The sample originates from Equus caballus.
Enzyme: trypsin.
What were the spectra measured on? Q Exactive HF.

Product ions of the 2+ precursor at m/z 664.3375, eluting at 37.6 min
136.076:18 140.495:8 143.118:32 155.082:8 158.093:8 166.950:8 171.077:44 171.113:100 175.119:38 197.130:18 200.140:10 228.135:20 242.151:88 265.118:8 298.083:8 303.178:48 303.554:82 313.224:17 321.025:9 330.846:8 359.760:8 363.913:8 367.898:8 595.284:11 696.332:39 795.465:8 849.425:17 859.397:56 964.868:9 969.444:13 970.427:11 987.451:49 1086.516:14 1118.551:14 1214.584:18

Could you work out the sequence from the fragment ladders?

A neutral mass of 1326.660 Da follows from the precursor at m/z 664.3375 with charge 2+.

Starting from water plus a proton (19.018), the y series reads from the C-terminus:
y1 175.119: +156.101 = R
y2 303.178: +128.059 = Q
y4 595.284: +292.106 = a gap consistent with E + Y
y5 696.332: +101.048 = T
y6 859.397: +163.065 = Y
y7 987.451: +128.054 = Q
y8 1086.516: +99.065 = V
y(n) 1214.584: +128.068 = a gap consistent with Q, or A + G
Going from the last y ion to the whole peptide (MH+): 113.08 = L/I

b ladder as read from the N-terminus, with a proton (1.007) as the base:
b2 171.113: +170.106 = a gap consistent with A + V, or G + L/I
b3 242.151: +71.038 = A

Across the two ladders, b 171.113 to the complement of y 1214.584: 57.02 = G

Partial sequence: LGAVQYT(292.106 Da)QR. Read L as L or I.

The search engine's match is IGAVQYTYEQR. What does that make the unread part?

YE accounts for the 292.106 gap (calc. 292.106).
Its calculated mass is 1326.657 Da, and the precursor gives 1326.660.

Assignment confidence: 99%
Assignments:
136.076 → imm(Y)
143.118 → a2
158.093 → y1-NH3
171.113 → b2
175.119 → y1
200.140 → int VQ-CO
228.135 → int VQ
242.151 → b3
265.118 → int YT
303.178 → y2
595.284 → y4
696.332 → y5
859.397 → y6
969.444 → y7-H2O
970.427 → y7-NH3
987.451 → y7
1086.516 → y8
1214.584 → y10